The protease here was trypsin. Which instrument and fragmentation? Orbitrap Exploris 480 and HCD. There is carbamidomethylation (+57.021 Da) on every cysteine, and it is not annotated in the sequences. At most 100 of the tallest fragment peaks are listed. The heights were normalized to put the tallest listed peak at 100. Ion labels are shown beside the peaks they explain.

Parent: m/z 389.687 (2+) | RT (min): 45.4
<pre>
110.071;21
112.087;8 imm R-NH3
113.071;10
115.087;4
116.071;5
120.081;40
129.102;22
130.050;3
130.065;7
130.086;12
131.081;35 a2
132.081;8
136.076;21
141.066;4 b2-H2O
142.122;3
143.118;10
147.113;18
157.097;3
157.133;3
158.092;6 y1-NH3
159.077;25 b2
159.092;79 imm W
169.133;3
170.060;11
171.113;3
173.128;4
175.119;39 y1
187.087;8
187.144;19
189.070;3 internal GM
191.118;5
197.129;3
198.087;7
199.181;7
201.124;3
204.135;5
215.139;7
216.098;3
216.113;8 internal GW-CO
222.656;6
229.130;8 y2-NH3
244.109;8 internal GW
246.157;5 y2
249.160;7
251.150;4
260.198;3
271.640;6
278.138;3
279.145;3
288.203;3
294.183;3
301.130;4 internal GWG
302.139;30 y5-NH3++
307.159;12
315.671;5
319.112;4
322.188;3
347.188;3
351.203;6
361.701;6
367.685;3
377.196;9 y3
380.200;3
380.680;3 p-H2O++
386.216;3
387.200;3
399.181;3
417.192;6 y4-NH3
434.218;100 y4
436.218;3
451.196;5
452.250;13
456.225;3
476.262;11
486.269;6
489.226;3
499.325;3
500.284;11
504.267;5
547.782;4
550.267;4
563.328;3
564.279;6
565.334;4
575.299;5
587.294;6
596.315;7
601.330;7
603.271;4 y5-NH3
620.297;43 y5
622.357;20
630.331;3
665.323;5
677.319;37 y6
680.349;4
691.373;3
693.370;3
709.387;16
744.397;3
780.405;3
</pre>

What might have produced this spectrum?
#1 TGWGMAR [99%]

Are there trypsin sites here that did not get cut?
Missed sites: 0.